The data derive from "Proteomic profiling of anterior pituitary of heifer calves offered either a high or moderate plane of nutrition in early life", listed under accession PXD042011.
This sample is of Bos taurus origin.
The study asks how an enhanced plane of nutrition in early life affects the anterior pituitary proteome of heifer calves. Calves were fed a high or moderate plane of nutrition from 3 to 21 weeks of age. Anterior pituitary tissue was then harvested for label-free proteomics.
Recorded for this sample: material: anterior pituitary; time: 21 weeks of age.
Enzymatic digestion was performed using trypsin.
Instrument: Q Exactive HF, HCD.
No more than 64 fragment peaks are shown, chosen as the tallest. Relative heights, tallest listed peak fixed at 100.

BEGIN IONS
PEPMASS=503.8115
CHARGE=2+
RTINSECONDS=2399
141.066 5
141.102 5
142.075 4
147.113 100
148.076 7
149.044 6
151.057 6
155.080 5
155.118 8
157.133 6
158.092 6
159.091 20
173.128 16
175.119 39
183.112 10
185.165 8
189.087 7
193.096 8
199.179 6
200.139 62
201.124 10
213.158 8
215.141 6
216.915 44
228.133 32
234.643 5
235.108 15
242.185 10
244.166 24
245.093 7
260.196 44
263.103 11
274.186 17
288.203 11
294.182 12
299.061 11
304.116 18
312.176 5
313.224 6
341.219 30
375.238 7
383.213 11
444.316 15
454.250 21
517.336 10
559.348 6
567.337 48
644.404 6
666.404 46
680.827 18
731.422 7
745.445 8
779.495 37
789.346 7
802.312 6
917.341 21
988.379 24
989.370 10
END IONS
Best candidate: NLLVLAAHR (confidence 0.99)
Formula: C45H79N15O11
Bonds covered: 7 of 8
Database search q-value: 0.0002
Species: Bos taurus
Measured neutral mass: 1005.608 Da
Residues the ladder does not order: N1-L2
Identified fragments: {"y(1)-NH3": 158.092, "y(1)": 175.119, "a(2)": 200.139, "b(2)": 228.133, "y(2)": 312.176, "a(3)": 313.224, "b(3)": 341.219, "y(3)": 383.213, "y(4)": 454.250, "y(5)": 567.337, "y(6)": 666.404, "y(7)": 779.495}